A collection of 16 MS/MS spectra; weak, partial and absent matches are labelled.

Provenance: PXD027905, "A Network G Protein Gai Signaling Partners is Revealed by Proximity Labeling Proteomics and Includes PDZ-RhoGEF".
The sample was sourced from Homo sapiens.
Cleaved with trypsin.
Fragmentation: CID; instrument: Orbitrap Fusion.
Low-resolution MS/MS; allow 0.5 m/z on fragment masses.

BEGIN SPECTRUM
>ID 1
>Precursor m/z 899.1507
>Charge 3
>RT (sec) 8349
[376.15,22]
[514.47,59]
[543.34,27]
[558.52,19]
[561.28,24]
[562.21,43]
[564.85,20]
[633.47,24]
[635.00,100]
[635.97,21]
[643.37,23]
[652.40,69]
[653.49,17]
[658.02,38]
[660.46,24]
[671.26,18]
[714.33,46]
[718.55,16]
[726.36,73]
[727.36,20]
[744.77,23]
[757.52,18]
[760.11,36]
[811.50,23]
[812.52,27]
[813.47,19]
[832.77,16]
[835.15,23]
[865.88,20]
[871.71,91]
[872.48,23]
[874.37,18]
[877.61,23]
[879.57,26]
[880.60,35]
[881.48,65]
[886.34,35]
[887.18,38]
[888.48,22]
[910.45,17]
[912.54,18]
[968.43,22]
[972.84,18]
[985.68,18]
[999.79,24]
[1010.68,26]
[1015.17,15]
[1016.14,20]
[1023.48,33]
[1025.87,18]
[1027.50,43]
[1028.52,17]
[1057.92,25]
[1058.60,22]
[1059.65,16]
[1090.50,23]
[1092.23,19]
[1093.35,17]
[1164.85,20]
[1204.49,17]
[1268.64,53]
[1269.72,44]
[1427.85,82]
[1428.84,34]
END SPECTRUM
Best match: (+229.16)-IVPLPGPPGAEGLPGSPGFPGPQGDR [uncertain, 60%]
Peak labels: y7 at 726.36 | y10 at 1027.50 | y10(2+) at 514.47 | y13 at 1268.64 | y13(2+) at 635.00 | b4 at 652.40 | b13 at 1427.85 | b13(2+) at 714.33 | b16(2+) at 835.15 | b19(2+) at 985.68 | b4+i at 653.49 | y7+i at 727.36 | y10+i at 1028.52 | y13+i at 1269.72 | b13+i at 1428.84

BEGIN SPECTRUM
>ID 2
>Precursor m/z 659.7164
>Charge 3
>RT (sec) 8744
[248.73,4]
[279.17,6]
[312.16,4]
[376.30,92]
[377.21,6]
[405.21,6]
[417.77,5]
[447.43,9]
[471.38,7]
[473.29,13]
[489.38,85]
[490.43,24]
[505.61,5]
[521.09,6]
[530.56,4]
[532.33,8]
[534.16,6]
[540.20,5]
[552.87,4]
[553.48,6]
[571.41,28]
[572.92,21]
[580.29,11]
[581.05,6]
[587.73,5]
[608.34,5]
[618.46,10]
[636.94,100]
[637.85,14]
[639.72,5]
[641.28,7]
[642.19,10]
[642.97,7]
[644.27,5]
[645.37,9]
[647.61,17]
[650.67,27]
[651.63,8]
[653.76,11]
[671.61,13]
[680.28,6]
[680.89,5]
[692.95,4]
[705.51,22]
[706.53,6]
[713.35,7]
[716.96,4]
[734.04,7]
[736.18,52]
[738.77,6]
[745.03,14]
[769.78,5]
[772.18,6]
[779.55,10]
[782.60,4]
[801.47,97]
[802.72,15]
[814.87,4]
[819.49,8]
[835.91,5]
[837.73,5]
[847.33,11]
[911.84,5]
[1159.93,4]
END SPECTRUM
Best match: (+229.16)-LELQVESMLSEIK(+229.16) [secure, 99%]
Modified residues: a TMT 6/10/11-plex tag on the N-terminus and a TMT 6/10/11-plex tag on K13
Elemental formula: C82[13C]8H155N17[15N]2O27S
Share of listed intensity explained: 60%
Peak labels: y1 at 376.30 | y2 at 489.38 | y3 at 618.46 | y4 at 705.51 | b4 at 713.35 | b8(2+) at 580.29 | b9(2+) at 636.94 | b12(2+) at 801.47 | b8-H2O(2+) at 571.41 | b10-H2O(2+) at 671.61 | b11-H2O(2+) at 736.18 | parent-H2O(3+) at 653.76 | y1+i at 377.21 | y2+i at 490.43 | y4+i at 706.53

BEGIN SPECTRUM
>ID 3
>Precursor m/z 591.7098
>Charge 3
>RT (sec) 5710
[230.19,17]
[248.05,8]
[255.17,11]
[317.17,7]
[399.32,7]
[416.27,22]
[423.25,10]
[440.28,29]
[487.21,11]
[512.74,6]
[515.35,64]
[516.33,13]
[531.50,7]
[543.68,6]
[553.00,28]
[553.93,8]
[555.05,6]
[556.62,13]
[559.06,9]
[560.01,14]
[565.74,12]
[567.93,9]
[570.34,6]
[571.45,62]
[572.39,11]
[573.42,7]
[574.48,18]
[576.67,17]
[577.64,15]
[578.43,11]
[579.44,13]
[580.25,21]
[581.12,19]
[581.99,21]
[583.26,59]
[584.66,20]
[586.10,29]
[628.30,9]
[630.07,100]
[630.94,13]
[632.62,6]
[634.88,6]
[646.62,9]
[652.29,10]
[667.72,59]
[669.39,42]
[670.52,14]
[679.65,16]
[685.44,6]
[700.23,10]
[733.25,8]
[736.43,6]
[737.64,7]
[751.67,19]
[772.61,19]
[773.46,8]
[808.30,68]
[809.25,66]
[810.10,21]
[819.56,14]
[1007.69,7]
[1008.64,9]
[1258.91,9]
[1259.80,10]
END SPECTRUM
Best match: (+229.16)-SVVPGPPLK(+229.16)PAPR [secure, 99%]
Modified residues: a TMT 6/10/11-plex tag on the N-terminus and a TMT 6/10/11-plex tag on K9
Elemental formula: C77[13C]8H143N19[15N]2O19
Share of listed intensity explained: 40%
Peak labels: y4 at 440.28 | y7 at 1007.69 | y8(2+) at 553.00 | y10 at 1258.91 | y10(2+) at 630.07 | y11(2+) at 679.65 | b1 at 317.17 | b2 at 416.27 | b3 at 515.35 | b5 at 669.39 | b9(2+) at 667.72 | b11(2+) at 751.67 | y2-NH3 at 255.17 | a3 at 487.21 | y4-NH3 or b7-H2O(2+) at 423.25 | parent-H2O(3+) at 586.10 | b3+i at 516.33 | b5+i at 670.52

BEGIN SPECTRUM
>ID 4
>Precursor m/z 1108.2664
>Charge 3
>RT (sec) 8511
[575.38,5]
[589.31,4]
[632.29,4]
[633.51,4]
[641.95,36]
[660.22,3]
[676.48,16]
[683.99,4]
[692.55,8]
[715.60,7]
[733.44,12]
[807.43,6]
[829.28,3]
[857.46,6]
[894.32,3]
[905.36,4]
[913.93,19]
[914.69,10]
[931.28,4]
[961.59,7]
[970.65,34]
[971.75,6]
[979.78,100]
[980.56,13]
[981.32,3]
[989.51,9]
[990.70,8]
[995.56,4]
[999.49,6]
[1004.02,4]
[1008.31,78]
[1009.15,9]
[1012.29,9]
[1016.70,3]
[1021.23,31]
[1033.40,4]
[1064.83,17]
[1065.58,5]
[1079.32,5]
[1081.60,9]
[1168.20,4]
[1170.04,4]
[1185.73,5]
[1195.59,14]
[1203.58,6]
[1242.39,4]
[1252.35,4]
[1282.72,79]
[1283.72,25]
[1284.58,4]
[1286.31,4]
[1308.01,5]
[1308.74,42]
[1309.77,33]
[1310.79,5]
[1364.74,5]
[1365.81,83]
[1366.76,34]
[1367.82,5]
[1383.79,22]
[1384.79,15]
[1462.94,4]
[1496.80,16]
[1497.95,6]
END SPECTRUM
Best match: (+229.16)-NFSGTASTSLLGPPPGLLTPPVATELSQNAR [probable, 90%]
Modified residues: a TMT 6/10/11-plex tag on the N-terminus
Elemental formula: C144[13C]4H241N38[15N]O47
Share of listed intensity explained: 75%
Peak labels: y5 at 575.38 | y9 at 989.51 | y11 at 1185.73 | y12 at 1282.72 | y12(2+) at 641.95 | y13 at 1383.79 | y14 at 1496.80 | y18(2+) at 931.28 | y19(2+) at 979.78 | y20(2+) at 1008.31 | y21(2+) at 1064.83 | b6 at 807.43 | b8 at 995.56 | b10 at 1195.59 | b11 at 1308.74 | b13 at 1462.94 | b16(2+) at 857.46 | b17(2+) at 913.93 | b18(2+) at 970.65 | b19(2+) at 1021.23 | b18-H2O(2+) at 961.59 | b19-H2O(2+) at 1012.29 | b12 or b26-H2O(2+) at 1365.81 | y12+i at 1283.72 | b11+i at 1309.77 | y13+i at 1384.79 | y14+i at 1497.95

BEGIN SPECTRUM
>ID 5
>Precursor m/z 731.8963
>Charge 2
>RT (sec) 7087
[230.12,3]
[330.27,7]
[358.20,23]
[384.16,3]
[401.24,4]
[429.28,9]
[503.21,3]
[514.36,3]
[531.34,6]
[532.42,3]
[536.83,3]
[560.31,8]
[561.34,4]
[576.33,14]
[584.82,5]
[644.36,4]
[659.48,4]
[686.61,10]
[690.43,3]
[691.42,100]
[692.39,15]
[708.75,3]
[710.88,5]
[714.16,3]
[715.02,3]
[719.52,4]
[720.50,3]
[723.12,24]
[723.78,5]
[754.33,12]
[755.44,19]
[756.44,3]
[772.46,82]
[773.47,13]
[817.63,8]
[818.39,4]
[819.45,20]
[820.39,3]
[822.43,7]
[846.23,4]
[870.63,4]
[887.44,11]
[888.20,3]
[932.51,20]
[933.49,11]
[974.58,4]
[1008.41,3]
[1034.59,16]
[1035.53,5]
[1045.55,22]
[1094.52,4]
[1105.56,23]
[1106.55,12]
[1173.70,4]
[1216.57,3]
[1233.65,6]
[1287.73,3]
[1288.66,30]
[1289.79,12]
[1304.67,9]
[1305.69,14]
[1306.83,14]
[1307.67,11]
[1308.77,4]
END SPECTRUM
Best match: (+229.16)-QAFDQILQDR [secure, 99%]
Modified residues: a TMT 6/10/11-plex tag on the N-terminus
Elemental formula: C61[13C]4H104N17[15N]O20
Share of listed intensity explained: 74%
Peak labels: y4 at 531.34 | y5 at 644.36 | y6 at 772.46 | y7 at 887.44 | y8 at 1034.59 | y9 at 1105.56 | b1 at 358.20 | b2 at 429.28 | b3 at 576.33 | b4 at 691.42 | b5 at 819.45 | b6 at 932.51 | b7 at 1045.55 | b8 at 1173.70 | b9 at 1288.66 | y4-NH3 at 514.36 | y6-H2O at 754.33 | y6-NH3 at 755.44 | a1 at 330.27 | parent-H2O(2+) at 723.12 | b4+i at 692.39 | y6-NH3+i at 756.44 | y6+i at 773.47 | b5+i at 820.39 | b6+i at 933.49 | y8+i at 1035.53 | y9+i at 1106.55 | b9+i at 1289.79

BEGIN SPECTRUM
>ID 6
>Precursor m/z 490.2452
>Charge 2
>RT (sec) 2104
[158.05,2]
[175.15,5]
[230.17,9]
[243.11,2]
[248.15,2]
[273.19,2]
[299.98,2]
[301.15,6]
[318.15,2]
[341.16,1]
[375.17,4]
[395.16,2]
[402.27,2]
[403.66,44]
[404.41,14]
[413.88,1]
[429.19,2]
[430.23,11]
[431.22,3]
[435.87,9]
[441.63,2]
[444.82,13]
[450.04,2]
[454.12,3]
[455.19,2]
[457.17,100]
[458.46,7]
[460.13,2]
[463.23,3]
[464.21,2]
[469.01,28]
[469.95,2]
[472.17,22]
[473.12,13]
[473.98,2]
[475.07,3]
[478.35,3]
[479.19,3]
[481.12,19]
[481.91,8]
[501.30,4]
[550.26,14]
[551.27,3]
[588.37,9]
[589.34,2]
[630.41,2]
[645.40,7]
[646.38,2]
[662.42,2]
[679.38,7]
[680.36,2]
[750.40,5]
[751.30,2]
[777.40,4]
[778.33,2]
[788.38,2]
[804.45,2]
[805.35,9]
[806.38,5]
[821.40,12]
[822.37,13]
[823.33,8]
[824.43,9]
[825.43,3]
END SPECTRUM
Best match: (+229.16)-AEASGC(+57.02)R [secure, 98%]
Modified residues: a TMT 6/10/11-plex tag on the N-terminus and carbamidomethylation on C6
Elemental formula: C35[13C]4H67N12[15N]O14S
Share of listed intensity explained: 25%
Peak labels: y1 at 175.15 | y5 at 550.26 | y6 at 679.38 | b1 at 301.15 | b2 at 430.23 | b3 at 501.30 | b4 at 588.37 | b5 at 645.40 | b6 at 805.35 | y1-NH3 at 158.05 | y2-NH3 at 318.15 | y3-NH3 at 375.17 | a1 at 273.19 | a2 at 402.27 | a6 at 777.40 | parent-H2O(2+) at 481.12 | b2+i at 431.22 | y5+i at 551.27 | b4+i at 589.34 | b5+i at 646.38 | y6+i at 680.36 | b6+i at 806.38

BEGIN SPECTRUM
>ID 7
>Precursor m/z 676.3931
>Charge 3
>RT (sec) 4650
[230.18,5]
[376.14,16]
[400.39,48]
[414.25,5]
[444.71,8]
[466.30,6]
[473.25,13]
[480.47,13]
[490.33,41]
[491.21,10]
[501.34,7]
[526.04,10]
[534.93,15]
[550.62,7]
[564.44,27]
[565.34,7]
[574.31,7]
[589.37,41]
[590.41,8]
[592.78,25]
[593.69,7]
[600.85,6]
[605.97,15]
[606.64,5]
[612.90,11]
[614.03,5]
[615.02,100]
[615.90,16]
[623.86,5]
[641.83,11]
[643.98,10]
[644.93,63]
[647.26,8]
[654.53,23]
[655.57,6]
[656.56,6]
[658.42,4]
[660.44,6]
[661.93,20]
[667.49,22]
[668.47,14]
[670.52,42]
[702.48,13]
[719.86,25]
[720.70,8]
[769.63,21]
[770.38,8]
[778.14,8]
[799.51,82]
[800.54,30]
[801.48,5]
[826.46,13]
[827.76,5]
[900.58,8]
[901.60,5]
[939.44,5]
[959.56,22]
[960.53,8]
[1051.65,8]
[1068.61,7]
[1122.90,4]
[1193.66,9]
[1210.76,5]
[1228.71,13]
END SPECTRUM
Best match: (+229.16)-RDQTASAPATPLVNK(+229.16) [secure, 99%]
Modified residues: a TMT 6/10/11-plex tag on the N-terminus and a TMT 6/10/11-plex tag on K15
Elemental formula: C82[13C]8H153N23[15N]2O27
Share of listed intensity explained: 67%
Peak labels: y1 at 376.14 | y2 at 490.33 | y3 at 589.37 | y4 at 702.48 | y5 at 799.51 | y5(2+) at 400.39 | y6 at 900.58 | y8 at 1068.61 | y8(2+) at 534.93 | b2 at 501.34 | b5 at 801.48 | b6(2+) at 444.71 | b7 at 959.56 | b7(2+) at 480.47 | b9(2+) at 564.44 | b10 at 1228.71 | b10(2+) at 615.02 | b12(2+) at 719.86 | b13(2+) at 769.63 | b14(2+) at 826.46 | y8-NH3 at 1051.65 | y8-H2O(2+) at 526.04 | b10-H2O(2+) at 605.97 | b11-H2O(2+) at 654.53 | a2 or y2-NH3 at 473.25 | parent-H2O(3+) at 670.52 | y2+i at 491.21 | y3+i at 590.41 | y5+i at 800.54 | y6+i at 901.60 | b7+i at 960.53

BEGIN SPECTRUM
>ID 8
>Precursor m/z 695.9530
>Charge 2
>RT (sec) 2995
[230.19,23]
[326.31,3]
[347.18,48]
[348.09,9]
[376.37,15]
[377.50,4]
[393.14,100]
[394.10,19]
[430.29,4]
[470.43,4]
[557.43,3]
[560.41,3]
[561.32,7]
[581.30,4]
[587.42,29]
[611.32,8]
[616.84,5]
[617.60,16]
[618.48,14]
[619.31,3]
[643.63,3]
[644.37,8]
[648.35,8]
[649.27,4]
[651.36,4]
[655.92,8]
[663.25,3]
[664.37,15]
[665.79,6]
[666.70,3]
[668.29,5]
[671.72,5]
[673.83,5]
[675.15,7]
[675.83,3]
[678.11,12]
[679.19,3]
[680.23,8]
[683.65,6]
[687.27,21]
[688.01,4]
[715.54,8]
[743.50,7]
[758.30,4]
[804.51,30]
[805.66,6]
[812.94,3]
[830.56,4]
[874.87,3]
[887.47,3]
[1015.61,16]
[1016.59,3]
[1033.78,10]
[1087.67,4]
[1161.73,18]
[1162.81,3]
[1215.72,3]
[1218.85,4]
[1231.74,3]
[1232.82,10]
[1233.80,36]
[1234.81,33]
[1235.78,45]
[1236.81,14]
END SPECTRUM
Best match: (+229.16)-K(+229.16)GVSGQK(+229.16) [secure, 99%]
Modified residues: a TMT 6/10/11-plex tag on the N-terminus, a TMT 6/10/11-plex tag on K1 and a TMT 6/10/11-plex tag on K7
Elemental formula: C53[13C]12H114N13[15N]3O16
Share of listed intensity explained: 24%
Peak labels: y1 at 376.37 | y3 at 561.32 | y4 at 648.35 | y6 at 804.51 | b1 at 587.42 | b2 at 644.37 | b3 at 743.50 | b4 at 830.56 | b5 at 887.47 | b6 at 1015.61 | a3 at 715.54 | parent-H2O(2+) at 687.27 | y1+i at 377.50 | y4+i at 649.27 | y6+i at 805.66 | b6+i at 1016.59

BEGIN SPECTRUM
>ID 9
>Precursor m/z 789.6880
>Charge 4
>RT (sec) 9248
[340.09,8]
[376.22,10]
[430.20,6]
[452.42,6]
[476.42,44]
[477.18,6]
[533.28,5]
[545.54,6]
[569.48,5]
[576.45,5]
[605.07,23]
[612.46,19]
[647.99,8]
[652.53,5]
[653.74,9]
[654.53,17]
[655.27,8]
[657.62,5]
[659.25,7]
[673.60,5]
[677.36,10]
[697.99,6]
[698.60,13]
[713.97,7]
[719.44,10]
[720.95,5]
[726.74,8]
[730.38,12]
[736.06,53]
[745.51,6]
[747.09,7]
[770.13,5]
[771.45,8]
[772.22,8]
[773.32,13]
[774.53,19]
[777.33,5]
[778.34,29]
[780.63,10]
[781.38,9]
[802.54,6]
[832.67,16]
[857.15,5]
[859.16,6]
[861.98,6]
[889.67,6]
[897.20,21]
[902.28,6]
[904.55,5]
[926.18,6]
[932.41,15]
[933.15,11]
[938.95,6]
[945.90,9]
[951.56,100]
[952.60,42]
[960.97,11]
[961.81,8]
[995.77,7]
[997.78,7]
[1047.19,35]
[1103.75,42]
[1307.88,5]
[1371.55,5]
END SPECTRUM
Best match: (+229.16)-TGAFALLYAAVQEVEAGNGIPELPQLVR [uncertain, 60%]
Peak labels: y5 at 612.46 | y8 at 951.56 | y8(2+) at 476.42 | y14(2+) at 747.09 | b5 at 677.36 | b10(2+) at 605.07 | b11 at 1307.88 | b11(2+) at 654.53 | b14(2+) at 832.67 | b15(2+) at 897.20 | b16(2+) at 932.41 | b17(2+) at 960.97 | y8+i at 952.60

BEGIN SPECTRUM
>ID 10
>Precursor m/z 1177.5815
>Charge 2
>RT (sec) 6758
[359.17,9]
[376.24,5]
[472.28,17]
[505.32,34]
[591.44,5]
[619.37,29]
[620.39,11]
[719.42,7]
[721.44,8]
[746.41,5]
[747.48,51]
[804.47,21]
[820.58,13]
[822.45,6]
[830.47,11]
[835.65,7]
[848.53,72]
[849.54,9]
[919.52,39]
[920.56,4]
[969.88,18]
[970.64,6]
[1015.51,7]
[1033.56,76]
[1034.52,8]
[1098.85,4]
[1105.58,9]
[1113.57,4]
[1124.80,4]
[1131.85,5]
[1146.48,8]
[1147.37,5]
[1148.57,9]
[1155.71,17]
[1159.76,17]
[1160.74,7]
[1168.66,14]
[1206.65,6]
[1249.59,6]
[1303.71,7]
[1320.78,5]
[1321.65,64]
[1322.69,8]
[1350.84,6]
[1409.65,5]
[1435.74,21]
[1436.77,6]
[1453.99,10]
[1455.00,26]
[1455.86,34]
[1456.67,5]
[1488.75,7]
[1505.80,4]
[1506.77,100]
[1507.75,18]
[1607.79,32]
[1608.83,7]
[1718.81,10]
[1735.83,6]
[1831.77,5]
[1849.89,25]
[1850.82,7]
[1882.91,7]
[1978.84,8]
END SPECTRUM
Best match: (+229.16)-ELFQTPC(+57.02)TDNPTTDEK(+229.16) [secure, 99%]
Modified residues: a TMT 6/10/11-plex tag on the N-terminus, carbamidomethylation on C7 and a TMT 6/10/11-plex tag on K16
Elemental formula: C95[13C]8H162N22[15N]2O36S
Share of listed intensity explained: 81%
Peak labels: y1 at 376.24 | y2 at 505.32 | y3 at 620.39 | y4 at 721.44 | y5 at 822.45 | y6 at 919.52 | y7 at 1033.56 | y8 at 1148.57 | y9 at 1249.59 | y10 at 1409.65 | y11 at 1506.77 | y12 at 1607.79 | y13 at 1735.83 | y14 at 1882.91 | b1 at 359.17 | b2 at 472.28 | b3 at 619.37 | b4 at 747.48 | b5 at 848.53 | b7 at 1105.58 | b8 at 1206.65 | b9 at 1321.65 | b10 at 1435.74 | b14 at 1849.89 | b15 at 1978.84 | y7-H2O at 1015.51 | y11-H2O at 1488.75 | y13-NH3 at 1718.81 | b5-H2O at 830.47 | b9-H2O at 1303.71 | b14-H2O at 1831.77 | a3 at 591.44 | a4 at 719.42 | a5 at 820.58 | y5-H2O or y12(2+) at 804.47 | parent-H2O(2+) at 1168.66 | b5+i at 849.54 | y6+i at 920.56 | y7+i at 1034.52 | b9+i at 1322.69 | b10+i at 1436.77 | y11+i at 1507.75 | y12+i at 1608.83 | b14+i at 1850.82

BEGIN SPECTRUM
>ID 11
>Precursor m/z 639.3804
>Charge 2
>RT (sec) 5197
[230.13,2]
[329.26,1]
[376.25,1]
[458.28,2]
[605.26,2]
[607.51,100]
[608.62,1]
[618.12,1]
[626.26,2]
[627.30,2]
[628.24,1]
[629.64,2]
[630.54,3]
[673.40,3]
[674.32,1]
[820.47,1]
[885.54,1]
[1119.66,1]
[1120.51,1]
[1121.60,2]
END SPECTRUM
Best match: (+229.16)-VEM(+15.99)PSLK(+229.16) [probable, 90%]
Modified residues: a TMT 6/10/11-plex tag on the N-terminus, oxidation on M3 and a TMT 6/10/11-plex tag on K7
Elemental formula: C51[13C]8H102N10[15N]2O16S
Share of listed intensity explained: 10%
Peak labels: y1 at 376.25 | y4 at 673.40 | b1 at 329.26 | b2 at 458.28 | b3 at 605.26 | parent-H2O(2+) at 630.54

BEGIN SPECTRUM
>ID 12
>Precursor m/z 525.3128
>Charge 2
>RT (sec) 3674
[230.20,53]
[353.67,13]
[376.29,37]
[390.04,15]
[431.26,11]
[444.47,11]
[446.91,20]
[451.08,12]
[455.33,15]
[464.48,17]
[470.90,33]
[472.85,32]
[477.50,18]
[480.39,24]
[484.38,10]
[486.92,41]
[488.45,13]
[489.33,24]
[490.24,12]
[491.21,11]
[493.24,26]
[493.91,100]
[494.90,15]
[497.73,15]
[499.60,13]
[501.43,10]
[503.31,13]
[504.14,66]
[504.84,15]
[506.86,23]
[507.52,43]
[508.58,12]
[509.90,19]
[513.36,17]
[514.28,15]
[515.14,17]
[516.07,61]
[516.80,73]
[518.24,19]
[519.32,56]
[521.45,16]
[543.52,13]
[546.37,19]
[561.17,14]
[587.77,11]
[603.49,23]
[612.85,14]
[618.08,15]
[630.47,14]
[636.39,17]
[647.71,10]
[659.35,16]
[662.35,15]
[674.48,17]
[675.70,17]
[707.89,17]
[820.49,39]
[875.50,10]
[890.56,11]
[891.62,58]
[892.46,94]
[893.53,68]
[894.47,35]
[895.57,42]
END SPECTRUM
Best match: (+42.01)-YIGQVAK(+229.16) [probable, 90%]
Modified residues: acetylation on the N-terminus and a TMT 6/10/11-plex tag on K7
Elemental formula: C46[13C]4H81N10[15N]O13
Share of listed intensity explained: 13%
Peak labels: y3 at 546.37 | b4 at 504.14 | b5 at 603.49 | y1 or b3 at 376.29 | y4 or b6 at 674.48 | parent-H2O(2+) at 516.07

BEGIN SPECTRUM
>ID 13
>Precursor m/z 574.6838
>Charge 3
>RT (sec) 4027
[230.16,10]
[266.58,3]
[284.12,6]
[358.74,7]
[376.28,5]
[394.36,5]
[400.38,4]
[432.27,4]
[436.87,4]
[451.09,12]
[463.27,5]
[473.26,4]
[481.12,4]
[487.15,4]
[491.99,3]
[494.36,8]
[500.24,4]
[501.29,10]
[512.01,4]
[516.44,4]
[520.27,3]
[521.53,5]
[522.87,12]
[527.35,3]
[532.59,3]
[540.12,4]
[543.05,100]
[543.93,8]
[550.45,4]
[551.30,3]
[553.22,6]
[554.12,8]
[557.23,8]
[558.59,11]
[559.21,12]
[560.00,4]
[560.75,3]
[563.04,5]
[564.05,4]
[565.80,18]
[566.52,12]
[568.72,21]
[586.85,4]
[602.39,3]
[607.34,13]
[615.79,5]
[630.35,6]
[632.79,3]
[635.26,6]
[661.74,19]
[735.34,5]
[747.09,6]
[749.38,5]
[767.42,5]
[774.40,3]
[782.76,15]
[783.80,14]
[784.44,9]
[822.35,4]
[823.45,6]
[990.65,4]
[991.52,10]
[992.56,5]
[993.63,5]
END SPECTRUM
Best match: (+229.16)-K(+229.16)EALSGAGSSK(+229.16) [secure, 99%]
Modified residues: a TMT 6/10/11-plex tag on the N-terminus, a TMT 6/10/11-plex tag on K1 and a TMT 6/10/11-plex tag on K11
Elemental formula: C66[13C]12H135N16[15N]3O23
Share of listed intensity explained: 19%
Peak labels: y1 at 376.28 | y2 at 463.27 | y3 at 550.45 | y4 at 607.34 | y6 at 735.34 | y7 at 822.35 | b4(2+) at 451.09 | b5(2+) at 494.36 | b6(2+) at 522.87 | b7(2+) at 558.59 | b9(2+) at 630.35 | y10-H2O(2+) or a1 at 559.21

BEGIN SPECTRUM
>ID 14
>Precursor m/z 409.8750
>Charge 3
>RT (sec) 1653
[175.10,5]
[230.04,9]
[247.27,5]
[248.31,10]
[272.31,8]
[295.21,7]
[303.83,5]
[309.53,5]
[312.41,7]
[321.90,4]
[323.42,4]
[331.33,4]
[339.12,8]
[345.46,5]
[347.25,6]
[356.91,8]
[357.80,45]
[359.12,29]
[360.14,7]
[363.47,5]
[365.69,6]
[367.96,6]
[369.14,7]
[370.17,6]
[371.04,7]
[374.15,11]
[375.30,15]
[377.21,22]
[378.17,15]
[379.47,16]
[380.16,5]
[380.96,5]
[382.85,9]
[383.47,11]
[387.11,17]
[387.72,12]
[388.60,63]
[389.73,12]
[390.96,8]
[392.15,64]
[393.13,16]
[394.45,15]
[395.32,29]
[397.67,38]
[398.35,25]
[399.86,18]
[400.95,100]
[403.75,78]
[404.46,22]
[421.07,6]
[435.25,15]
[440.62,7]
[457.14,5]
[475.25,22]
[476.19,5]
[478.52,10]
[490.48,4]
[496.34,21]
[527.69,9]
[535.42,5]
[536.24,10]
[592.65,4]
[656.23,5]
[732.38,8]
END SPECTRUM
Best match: (+229.16)-ASSPC(+57.02)HSPR [secure, 99%]
Modified residues: a TMT 6/10/11-plex tag on the N-terminus and carbamidomethylation on C5
Elemental formula: C47[13C]4H83N16[15N]O16S
Share of listed intensity explained: 29%
Peak labels: y1 at 175.10 | y2 at 272.31 | y3 at 359.12 | y4 at 496.34 | y5 at 656.23 | y6(2+) at 377.21 | b3 at 475.25 | b5 at 732.38 | b6(2+) at 435.25 | b8(2+) at 527.69 | b5-H2O(2+) at 357.80 | parent-H2O(3+) at 403.75 | y3+i at 360.14 | b3+i at 476.19

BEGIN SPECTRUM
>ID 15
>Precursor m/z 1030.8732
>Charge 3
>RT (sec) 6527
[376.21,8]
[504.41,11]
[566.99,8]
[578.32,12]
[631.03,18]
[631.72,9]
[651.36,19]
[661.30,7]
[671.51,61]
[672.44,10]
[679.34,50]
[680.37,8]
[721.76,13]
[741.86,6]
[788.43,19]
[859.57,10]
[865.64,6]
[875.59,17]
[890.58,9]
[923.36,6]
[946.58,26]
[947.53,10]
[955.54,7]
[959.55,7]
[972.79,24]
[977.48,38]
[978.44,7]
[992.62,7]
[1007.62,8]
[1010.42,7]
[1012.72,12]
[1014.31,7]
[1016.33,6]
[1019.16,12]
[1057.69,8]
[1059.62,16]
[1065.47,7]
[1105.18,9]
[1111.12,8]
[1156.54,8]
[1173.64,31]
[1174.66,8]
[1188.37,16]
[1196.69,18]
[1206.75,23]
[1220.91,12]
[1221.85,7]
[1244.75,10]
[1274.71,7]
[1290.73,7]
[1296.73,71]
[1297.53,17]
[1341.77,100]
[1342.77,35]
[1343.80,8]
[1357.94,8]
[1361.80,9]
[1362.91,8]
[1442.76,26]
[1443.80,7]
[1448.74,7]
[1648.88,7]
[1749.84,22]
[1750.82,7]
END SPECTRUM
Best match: (+229.16)-SSSSTPNSPVTSSSLTPGQISAHFQK(+229.16) [secure, 99%]
Modified residues: a TMT 6/10/11-plex tag on the N-terminus and a TMT 6/10/11-plex tag on K26
Elemental formula: C127[13C]8H218N34[15N]2O46
Share of listed intensity explained: 66%
Peak labels: y2 at 504.41 | y3 at 651.36 | y4 at 788.43 | y5 at 859.57 | y6 at 946.58 | y7 at 1059.62 | y9 at 1244.75 | y10 at 1341.77 | y10(2+) at 671.51 | y11 at 1442.76 | y14(2+) at 865.64 | y18(2+) at 1057.69 | y21(2+) at 1206.75 | b4 at 578.32 | b5 at 679.34 | b8 at 977.48 | b10 at 1173.64 | b11 at 1274.71 | b12 at 1361.80 | b13 at 1448.74 | b15 at 1648.88 | b16 at 1749.84 | b16(2+) at 875.59 | b23(2+) at 1220.91 | b5-H2O at 661.30 | b10-NH3 at 1156.54 | b19-H2O(2+) at 1007.62 | b7 or y24-H2O(3+) at 890.58 | b5+i at 680.37 | y6+i at 947.53 | b8+i at 978.44 | b10+i at 1174.66 | y10+i at 1342.77 | b12+i at 1362.91 | y11+i at 1443.80 | b16+i at 1750.82

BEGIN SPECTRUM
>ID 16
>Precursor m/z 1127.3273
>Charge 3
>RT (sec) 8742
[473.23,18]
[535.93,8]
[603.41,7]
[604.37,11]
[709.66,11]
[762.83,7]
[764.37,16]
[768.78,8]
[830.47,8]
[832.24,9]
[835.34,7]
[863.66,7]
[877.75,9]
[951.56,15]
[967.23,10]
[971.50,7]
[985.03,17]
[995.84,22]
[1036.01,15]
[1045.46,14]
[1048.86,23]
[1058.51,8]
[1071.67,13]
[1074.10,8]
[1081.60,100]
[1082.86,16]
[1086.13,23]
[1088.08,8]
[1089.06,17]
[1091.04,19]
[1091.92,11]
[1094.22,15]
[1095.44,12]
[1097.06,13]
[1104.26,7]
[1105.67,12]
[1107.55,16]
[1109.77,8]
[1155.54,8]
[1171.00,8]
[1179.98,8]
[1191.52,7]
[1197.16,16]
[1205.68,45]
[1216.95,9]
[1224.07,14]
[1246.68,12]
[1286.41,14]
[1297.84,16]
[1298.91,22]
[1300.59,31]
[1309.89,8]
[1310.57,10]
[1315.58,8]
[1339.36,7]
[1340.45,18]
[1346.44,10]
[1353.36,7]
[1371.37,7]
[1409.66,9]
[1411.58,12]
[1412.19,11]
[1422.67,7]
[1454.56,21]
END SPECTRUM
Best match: (+229.16)-ISEPEADVESVLGVSNLLQVLQK(+229.16)PK(+229.16) [secure, 99%]
Modified residues: a TMT 6/10/11-plex tag on the N-terminus, a TMT 6/10/11-plex tag on K23 and a TMT 6/10/11-plex tag on K25
Elemental formula: C143[13C]12H262N33[15N]3O46
Share of listed intensity explained: 24%
Peak labels: y2 at 473.23 | y3 at 830.47 | y5 at 1071.67 | y7 at 1298.91 | y9(2+) at 762.83 | y11(2+) at 863.66 | y16(2+) at 1091.04 | y18(2+) at 1205.68 | b7 at 971.50 | b10 at 1286.41 | b17(2+) at 985.03 | b19(2+) at 1105.67 | b23(2+) at 1454.56 | y22(2+) or y8 at 1411.58